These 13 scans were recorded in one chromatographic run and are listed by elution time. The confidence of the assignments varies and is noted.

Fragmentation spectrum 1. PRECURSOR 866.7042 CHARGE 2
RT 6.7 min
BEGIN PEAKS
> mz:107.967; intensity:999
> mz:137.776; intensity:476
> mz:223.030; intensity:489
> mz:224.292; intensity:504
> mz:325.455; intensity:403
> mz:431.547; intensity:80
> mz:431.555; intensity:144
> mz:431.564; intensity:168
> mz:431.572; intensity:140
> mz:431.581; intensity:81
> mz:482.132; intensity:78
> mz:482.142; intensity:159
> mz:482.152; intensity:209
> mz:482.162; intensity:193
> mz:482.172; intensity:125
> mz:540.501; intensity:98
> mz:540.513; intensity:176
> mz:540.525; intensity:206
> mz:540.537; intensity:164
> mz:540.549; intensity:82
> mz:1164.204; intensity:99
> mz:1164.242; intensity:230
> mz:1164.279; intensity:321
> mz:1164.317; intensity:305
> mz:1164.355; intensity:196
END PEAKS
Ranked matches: unassigned

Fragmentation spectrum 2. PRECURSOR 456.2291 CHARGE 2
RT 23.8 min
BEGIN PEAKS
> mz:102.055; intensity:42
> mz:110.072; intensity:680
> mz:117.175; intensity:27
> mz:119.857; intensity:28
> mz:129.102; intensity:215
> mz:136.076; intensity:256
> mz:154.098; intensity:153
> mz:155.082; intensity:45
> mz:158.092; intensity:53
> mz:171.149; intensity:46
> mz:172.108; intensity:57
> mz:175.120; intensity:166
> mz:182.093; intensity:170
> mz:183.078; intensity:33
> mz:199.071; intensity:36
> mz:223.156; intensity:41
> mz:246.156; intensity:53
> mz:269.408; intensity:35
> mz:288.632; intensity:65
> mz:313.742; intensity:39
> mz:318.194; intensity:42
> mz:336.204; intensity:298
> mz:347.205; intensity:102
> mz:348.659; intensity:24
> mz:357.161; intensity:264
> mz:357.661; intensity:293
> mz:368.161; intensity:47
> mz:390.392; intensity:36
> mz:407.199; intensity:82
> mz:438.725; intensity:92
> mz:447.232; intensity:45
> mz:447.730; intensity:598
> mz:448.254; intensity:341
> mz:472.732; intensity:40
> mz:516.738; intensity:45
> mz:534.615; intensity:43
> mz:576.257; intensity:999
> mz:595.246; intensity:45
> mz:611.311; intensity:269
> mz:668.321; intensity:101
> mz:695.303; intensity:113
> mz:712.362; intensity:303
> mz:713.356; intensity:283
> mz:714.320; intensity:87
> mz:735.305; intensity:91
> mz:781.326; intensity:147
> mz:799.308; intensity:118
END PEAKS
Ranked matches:
  QATYTTAR: probable
Modified residues: none | Formula: C38H62N12O14
Matched peaks: 448.254 (y4); 712.362 (y6); 611.311 (y5); 136.076 (Y immonium); 182.093 (b2-H2O); 175.120 (y1); 347.205 (y3); 172.108 (a2); 158.092 (y1-NH3); 246.156 (y2); 447.232 (p-H2O++); 183.078 (b2-NH3)

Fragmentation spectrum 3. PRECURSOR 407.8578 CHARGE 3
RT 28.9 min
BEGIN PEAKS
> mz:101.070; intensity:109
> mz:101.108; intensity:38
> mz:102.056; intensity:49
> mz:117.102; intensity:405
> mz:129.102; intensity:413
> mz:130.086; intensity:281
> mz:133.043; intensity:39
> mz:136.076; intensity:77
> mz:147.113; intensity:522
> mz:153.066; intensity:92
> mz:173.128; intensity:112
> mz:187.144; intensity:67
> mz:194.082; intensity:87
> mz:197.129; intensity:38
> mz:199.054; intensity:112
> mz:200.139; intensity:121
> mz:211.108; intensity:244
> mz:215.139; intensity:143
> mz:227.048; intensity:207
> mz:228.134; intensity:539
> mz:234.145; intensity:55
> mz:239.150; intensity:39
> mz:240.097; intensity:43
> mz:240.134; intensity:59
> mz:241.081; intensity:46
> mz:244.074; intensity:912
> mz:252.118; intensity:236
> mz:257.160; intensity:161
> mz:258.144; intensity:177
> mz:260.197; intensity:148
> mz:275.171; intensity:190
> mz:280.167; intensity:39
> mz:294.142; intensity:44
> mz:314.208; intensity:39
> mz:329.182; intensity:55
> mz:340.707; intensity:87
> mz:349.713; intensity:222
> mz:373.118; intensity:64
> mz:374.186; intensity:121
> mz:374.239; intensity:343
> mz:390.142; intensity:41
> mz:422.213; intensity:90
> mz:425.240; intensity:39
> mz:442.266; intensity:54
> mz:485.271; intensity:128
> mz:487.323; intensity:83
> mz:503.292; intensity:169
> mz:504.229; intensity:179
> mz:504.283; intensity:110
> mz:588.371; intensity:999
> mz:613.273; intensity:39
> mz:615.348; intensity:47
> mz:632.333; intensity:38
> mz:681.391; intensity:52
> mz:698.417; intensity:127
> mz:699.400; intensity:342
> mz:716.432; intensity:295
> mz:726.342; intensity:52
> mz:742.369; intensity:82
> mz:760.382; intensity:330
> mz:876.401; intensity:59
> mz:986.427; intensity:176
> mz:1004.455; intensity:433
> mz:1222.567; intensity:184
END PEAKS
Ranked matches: unassigned

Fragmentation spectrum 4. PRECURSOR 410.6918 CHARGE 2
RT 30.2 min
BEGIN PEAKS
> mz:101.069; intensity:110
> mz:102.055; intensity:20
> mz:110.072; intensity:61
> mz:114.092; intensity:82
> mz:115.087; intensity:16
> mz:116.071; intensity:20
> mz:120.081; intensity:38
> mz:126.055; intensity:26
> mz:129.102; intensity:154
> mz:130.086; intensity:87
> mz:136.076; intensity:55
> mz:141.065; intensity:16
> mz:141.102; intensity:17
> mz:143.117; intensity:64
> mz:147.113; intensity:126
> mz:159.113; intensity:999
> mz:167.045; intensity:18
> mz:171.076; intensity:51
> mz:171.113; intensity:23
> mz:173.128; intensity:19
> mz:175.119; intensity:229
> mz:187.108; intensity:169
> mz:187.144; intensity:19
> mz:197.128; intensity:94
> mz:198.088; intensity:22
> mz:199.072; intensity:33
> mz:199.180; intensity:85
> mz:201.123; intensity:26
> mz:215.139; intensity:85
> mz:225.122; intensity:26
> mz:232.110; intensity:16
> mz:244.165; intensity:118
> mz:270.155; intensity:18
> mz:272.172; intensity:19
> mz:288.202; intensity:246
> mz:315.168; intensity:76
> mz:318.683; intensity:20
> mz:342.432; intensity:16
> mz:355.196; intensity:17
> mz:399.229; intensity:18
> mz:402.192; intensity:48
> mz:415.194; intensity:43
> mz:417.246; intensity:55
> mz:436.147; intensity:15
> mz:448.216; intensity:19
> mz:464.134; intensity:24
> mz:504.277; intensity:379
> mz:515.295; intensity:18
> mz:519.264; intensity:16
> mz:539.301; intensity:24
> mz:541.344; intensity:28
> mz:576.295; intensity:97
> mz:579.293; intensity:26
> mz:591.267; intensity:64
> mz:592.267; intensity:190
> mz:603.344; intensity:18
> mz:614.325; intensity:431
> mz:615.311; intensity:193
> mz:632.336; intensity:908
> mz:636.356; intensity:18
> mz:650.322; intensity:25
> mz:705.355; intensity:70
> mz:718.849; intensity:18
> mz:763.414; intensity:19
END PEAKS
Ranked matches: not identified

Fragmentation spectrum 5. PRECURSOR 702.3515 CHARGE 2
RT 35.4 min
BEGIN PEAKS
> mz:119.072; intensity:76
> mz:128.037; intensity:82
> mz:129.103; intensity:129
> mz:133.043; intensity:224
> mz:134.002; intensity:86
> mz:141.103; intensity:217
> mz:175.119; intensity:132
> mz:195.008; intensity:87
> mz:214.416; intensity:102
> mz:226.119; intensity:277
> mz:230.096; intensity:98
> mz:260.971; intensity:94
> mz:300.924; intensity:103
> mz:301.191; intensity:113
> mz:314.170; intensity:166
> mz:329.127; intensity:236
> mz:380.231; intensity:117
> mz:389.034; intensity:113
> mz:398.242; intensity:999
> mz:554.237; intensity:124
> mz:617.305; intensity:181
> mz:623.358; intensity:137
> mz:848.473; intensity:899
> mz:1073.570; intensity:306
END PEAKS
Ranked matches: none found

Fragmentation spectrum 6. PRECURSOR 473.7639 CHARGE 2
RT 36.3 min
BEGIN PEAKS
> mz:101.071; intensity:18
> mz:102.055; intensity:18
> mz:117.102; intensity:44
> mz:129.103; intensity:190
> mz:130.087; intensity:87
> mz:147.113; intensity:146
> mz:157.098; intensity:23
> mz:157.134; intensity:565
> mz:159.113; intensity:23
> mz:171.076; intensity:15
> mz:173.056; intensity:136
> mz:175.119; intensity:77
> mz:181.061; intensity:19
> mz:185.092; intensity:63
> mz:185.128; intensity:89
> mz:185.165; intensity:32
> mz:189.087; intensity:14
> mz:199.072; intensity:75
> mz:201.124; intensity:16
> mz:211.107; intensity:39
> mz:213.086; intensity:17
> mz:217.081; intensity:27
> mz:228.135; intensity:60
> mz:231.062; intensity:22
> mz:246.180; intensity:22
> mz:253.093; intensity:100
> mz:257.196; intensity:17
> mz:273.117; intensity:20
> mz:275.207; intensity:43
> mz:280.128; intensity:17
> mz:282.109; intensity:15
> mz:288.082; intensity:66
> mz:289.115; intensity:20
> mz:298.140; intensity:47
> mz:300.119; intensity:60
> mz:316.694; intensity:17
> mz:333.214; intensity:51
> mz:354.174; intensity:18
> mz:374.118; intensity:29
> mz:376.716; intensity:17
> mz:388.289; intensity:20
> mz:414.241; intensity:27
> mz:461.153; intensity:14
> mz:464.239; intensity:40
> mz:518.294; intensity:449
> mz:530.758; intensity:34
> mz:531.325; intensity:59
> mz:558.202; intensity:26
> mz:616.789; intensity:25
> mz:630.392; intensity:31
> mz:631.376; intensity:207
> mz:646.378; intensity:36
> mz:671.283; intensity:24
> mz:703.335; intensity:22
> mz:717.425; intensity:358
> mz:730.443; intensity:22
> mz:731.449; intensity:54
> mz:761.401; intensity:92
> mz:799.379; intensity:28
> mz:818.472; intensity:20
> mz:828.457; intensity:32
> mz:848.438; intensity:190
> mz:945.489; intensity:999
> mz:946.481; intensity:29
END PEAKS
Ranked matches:
  ESVIGQSVK: probable
Modified residues: none | Formula: C40H71N11O15
Matched peaks: 518.294 (y5); 631.376 (y6); 129.103 (y1-H2O); 147.113 (y1); 130.087 (y1-NH3); 199.072 (b2-H2O); 333.214 (y3); 298.140 (b3-H2O); 217.081 (b2); 246.180 (y2); 730.443 (y7); 273.117 (GQS internal); 102.055 (a1); 101.071 (Q immonium); 189.087 (a2)
Likely interfering peptide: AIGDDPSDEELKK, charge 3, m/z 472.90; its peaks: 185.128 (b2); 275.207 (y2); 388.289 (y3); 646.378 (y5); 761.401 (y6); 848.438 (y7); 945.489 (y8)

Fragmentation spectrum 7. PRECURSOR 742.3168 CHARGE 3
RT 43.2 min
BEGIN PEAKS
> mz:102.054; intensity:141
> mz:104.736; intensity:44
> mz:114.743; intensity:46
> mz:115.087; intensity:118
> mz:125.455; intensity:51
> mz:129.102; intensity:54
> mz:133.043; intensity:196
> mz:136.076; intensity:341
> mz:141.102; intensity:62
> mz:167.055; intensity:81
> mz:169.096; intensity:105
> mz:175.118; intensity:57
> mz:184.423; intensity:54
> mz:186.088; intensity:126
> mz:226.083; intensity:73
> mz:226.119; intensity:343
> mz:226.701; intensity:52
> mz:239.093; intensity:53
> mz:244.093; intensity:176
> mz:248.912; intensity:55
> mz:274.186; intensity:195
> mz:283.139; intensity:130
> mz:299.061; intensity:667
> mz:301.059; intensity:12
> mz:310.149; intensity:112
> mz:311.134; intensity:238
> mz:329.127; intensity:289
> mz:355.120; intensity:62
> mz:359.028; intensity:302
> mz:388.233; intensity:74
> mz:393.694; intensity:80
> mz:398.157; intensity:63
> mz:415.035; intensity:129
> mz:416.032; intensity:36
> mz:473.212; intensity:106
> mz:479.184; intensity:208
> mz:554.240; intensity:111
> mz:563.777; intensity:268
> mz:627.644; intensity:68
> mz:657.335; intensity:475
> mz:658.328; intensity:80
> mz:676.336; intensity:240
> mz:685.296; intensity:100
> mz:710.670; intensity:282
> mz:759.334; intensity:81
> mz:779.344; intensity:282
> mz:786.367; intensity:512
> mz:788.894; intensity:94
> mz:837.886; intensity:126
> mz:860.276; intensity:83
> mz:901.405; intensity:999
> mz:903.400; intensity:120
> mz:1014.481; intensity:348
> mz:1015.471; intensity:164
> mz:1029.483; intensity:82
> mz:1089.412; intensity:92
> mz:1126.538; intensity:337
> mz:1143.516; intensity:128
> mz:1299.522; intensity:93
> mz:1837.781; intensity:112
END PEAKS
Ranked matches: unknown

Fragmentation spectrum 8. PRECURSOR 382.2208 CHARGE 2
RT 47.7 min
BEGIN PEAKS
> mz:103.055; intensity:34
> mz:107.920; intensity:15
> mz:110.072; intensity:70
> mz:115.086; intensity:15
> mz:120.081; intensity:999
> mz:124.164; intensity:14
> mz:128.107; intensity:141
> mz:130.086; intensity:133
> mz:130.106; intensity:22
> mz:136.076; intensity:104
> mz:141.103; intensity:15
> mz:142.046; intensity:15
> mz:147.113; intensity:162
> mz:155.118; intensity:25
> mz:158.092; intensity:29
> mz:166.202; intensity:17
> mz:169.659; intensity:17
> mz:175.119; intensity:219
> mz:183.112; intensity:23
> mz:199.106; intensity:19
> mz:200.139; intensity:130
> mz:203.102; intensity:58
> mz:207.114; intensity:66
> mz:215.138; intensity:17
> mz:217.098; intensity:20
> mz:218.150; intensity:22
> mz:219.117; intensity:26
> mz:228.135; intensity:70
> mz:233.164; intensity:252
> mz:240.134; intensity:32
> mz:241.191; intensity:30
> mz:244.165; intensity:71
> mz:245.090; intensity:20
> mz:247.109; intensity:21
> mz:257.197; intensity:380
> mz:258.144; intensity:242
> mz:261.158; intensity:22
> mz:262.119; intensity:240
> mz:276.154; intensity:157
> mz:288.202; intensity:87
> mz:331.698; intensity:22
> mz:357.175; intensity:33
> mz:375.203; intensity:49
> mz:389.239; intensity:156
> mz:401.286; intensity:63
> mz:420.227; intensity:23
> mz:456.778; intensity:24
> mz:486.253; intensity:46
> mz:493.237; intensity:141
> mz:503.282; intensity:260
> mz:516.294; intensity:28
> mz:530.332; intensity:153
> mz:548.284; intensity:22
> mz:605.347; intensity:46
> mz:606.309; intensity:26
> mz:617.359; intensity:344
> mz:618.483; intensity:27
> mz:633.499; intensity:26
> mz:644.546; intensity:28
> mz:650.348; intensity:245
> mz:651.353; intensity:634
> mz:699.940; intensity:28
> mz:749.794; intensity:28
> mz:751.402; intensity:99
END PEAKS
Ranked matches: unknown

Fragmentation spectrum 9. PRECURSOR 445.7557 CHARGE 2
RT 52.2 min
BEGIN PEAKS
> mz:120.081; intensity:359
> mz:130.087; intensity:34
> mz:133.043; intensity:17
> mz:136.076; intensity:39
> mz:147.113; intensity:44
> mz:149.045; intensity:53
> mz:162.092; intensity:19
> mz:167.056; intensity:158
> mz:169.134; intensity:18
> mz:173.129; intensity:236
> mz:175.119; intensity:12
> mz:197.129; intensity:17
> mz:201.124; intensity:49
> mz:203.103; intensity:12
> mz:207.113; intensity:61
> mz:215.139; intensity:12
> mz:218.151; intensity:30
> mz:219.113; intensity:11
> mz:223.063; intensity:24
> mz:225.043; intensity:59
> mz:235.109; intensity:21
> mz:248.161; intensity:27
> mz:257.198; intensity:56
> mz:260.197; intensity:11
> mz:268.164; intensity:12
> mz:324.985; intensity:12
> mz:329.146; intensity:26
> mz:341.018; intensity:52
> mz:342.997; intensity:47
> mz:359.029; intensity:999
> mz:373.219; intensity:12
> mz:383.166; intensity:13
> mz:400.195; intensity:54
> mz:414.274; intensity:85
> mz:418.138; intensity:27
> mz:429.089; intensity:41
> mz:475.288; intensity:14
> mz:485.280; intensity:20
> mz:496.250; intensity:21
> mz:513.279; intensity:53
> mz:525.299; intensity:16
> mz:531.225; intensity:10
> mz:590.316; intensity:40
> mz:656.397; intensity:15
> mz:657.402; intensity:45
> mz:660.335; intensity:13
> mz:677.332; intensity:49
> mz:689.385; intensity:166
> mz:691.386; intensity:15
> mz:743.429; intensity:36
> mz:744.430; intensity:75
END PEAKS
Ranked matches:
  SLVDNLTK with an M+1 precursor: favoured
Matched peaks: 173.129 (a2); 689.385 (y6); 201.124 (b2); 147.113 (y1); 590.316 (y5); 130.087 (y1-NH3); 248.161 (y2); 475.288 (y4)

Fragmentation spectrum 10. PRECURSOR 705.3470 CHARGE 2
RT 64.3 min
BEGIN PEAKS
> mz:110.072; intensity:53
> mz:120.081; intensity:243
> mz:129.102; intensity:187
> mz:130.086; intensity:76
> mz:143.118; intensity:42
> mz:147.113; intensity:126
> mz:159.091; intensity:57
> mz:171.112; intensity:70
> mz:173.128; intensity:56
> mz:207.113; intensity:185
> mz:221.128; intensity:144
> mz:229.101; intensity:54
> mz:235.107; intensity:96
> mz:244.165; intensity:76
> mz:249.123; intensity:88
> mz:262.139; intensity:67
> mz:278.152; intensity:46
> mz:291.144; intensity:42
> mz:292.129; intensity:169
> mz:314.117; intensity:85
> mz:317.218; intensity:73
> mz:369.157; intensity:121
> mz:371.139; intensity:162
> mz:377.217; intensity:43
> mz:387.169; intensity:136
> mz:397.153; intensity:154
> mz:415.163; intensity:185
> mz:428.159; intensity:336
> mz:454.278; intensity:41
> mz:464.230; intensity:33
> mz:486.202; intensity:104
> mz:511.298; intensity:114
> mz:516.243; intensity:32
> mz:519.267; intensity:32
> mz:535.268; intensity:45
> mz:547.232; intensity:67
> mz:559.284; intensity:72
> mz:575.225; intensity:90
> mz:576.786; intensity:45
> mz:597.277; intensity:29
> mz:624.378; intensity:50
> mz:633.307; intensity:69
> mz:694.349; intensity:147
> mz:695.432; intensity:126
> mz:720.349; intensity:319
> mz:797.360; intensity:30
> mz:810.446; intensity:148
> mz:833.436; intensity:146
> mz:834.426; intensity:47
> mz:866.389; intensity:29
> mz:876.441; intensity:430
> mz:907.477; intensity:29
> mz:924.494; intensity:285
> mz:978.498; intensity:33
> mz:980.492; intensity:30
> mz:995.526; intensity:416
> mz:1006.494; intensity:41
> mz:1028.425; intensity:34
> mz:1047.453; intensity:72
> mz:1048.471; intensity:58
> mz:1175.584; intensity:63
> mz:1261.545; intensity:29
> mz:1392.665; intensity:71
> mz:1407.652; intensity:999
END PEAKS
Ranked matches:
  SFGLEPGFTTEPK: uncertain
Matched peaks: 876.441 (y8); 120.081 (F immonium); 129.102 (y1-H2O); 207.113 (a2); 292.129 (b3); 147.113 (y1); 235.107 (b2); 244.165 (y2); 130.086 (y1-NH3); 1175.584 (y11); 516.243 (b5-H2O)

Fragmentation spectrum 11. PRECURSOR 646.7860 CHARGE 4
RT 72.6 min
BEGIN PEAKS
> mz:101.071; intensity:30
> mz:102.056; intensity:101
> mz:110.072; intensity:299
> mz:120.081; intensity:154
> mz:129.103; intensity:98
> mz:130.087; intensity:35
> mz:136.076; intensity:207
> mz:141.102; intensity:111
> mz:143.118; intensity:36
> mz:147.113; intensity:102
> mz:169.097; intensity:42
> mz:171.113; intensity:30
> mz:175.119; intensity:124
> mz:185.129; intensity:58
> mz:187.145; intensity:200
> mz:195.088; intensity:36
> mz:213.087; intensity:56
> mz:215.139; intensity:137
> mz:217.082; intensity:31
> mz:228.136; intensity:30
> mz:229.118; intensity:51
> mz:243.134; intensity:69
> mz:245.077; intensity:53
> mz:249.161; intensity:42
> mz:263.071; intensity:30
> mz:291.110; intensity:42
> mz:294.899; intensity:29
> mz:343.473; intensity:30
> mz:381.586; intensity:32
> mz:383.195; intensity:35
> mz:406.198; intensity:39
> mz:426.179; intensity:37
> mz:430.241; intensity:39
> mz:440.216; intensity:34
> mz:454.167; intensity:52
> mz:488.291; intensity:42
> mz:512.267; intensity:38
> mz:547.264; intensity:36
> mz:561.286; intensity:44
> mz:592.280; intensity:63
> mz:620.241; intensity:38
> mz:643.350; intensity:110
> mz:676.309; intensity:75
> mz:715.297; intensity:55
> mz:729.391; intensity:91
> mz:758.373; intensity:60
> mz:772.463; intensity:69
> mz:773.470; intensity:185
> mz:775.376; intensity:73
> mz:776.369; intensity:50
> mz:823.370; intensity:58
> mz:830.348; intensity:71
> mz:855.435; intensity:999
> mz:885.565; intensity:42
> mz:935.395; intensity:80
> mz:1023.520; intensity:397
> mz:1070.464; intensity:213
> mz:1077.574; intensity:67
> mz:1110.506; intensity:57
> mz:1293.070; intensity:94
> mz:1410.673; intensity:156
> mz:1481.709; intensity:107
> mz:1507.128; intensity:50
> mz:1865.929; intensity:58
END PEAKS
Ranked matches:
  HGDFYIAEHLLNAEGSDSDHNDK: probable
Modified residues: none | Formula: C110H158N32O41
Matched peaks: 110.072 (H immonium); 1070.464 (b9); 136.076 (Y immonium); 1410.673 (b12); 120.081 (F immonium); 1481.709 (b13); 147.113 (y1); 102.056 (E immonium); 129.103 (y1-H2O); 592.280 (b10++); 715.297 (y6); 454.167 (SDHN internal); 620.241 (b5); 195.088 (b2); 130.087 (y1-NH3)

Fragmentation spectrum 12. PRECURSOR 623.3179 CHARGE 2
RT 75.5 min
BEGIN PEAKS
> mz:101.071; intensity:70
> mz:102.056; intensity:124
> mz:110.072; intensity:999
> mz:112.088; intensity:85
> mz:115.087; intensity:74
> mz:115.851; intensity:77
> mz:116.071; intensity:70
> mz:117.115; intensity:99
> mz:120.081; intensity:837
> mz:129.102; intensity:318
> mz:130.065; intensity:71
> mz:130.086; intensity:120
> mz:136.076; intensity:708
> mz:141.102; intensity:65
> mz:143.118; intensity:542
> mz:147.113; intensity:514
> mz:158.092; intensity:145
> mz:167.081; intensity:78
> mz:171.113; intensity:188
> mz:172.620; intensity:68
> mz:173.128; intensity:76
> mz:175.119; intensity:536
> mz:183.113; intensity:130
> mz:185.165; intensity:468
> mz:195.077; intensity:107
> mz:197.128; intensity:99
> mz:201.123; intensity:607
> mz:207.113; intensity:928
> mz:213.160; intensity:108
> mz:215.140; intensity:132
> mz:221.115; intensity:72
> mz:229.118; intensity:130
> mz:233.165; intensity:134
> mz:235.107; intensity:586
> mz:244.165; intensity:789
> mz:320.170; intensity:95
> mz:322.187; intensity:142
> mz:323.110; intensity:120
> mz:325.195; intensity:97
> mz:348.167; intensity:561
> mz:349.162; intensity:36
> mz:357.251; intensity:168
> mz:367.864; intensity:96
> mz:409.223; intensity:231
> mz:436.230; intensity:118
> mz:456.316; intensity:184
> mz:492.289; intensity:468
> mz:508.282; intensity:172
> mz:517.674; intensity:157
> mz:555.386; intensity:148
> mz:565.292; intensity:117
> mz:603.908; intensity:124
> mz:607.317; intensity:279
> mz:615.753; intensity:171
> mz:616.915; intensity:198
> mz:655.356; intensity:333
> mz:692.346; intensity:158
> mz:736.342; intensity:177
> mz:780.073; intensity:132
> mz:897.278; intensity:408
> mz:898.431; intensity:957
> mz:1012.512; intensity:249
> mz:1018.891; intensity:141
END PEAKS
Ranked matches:
  SFINEFVAYR: probable
Modified residues: none | Formula: C59H84N14O16
Matched peaks: 898.431 (y7); 207.113 (a2); 120.081 (F immonium); 136.076 (Y immonium); 235.107 (b2); 175.119 (y1); 655.356 (y5); 409.223 (y3); 508.282 (y4); 158.092 (y1-NH3); 102.056 (E immonium); 320.170 (y2-H2O); 112.088 (R-NH3 immonium)

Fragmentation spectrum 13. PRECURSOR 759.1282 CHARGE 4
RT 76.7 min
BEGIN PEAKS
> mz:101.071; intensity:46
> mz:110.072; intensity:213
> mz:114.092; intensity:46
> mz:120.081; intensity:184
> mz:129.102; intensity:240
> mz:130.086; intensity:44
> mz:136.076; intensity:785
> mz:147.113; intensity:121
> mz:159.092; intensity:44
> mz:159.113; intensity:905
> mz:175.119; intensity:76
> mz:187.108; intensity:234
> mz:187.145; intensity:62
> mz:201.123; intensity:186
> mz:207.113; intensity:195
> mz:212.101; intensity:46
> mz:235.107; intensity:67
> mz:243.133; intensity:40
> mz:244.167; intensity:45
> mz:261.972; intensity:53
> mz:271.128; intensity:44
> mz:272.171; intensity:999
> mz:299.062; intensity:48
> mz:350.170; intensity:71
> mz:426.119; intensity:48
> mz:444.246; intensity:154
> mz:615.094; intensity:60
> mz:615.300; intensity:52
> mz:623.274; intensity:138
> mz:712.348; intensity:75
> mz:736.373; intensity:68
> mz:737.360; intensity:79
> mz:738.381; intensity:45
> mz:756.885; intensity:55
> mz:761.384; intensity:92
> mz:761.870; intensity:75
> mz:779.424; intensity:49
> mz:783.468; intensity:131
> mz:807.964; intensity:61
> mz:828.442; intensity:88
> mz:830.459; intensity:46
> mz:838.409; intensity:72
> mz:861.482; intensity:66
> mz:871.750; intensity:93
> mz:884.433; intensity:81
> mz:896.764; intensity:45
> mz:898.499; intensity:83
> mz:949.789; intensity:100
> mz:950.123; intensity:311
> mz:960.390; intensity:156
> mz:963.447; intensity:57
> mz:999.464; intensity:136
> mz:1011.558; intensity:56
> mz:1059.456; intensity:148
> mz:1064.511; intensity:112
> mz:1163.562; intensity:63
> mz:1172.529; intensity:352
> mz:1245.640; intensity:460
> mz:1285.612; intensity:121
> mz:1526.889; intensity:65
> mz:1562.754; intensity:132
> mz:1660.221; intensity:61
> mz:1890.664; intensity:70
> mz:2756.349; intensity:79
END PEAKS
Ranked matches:
  SVYAELDKIQYSDVHLLVDDDGNPAEK: probable
Modified residues: none | Formula: C133H205N33O48
Matched peaks: 159.113 (a2); 136.076 (Y immonium); 1172.529 (y11); 950.123 (y25+++ 13C); 129.102 (y1-H2O); 187.108 (b2); 110.072 (H immonium); 207.113 (YA-CO internal); 960.390 (y9); 444.246 (y4); 1059.456 (y10); 999.464 (y18-NH3++); 147.113 (y1); 1285.612 (y12); 1064.511 (y19++); 949.789 (y25+++); 871.750 (y23+++); 761.384 (y14++); 737.360 (y26++++); 350.170 (b3); 235.107 (YA internal); 615.300 (y6); 212.101 (NP internal); 101.071 (Q immonium); 130.086 (y1-NH3); 243.133 (EL internal)

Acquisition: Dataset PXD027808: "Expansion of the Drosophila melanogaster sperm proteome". organism=Drosophila melanogaster. Sample conditions: strain: w1118; material: sperm from seminal vesicles; time: 7 days old; medium: cornmeal medium. Digested with trypsin. Spectra were acquired on Q Exactive.